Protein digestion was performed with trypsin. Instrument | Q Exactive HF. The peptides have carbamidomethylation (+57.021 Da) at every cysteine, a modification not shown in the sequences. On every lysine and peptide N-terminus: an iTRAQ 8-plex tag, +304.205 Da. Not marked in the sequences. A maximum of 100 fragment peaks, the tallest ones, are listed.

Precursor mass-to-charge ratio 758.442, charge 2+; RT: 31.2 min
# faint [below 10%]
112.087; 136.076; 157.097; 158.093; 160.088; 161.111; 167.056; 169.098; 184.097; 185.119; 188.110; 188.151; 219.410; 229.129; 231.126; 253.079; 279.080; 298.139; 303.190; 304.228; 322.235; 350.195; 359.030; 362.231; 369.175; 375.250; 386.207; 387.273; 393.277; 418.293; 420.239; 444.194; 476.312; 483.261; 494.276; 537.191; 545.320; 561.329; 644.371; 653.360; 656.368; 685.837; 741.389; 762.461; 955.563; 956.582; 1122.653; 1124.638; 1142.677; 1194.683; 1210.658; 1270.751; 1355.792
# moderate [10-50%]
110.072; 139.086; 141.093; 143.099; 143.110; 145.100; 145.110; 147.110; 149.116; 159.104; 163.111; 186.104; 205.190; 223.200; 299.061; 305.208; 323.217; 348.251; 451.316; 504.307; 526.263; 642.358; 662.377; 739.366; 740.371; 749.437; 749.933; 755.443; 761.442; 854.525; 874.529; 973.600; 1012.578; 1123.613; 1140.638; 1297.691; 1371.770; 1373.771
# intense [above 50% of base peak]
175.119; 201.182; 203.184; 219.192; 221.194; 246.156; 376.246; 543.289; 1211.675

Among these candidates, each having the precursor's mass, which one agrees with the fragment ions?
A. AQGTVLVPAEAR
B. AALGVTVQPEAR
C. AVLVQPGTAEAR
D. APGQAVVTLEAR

AQGTVLVPAEAR, option A. Matched b and y ions: 15 for A, 6 for B, 5 for C and 5 for D.

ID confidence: high
Peak labels:
- 112.087: R-NH3 immonium
- 158.093: y1-NH3
- 175.119: y1
- 229.129: y2-NH3
- 246.156: y2
- 298.139: int. PAE
- 348.251: a1
- 369.175: int. PAEA
- 376.246: b1
- 476.312: a2
- 504.307: b2
- 526.263: y5-NH3
- 543.289: y5
- 561.329: b3
- 642.358: y6
- 644.371: b4-H2O
- 662.377: b4
- 749.437: parent-H2O^2+
- 749.933: parent-NH3^2+
- 755.443: y7
- 761.442: b5
- 874.529: b6
- 955.563: y9
- 973.600: b7
- 1012.578: y10
- 1123.613: y11-NH3
- 1140.638: y11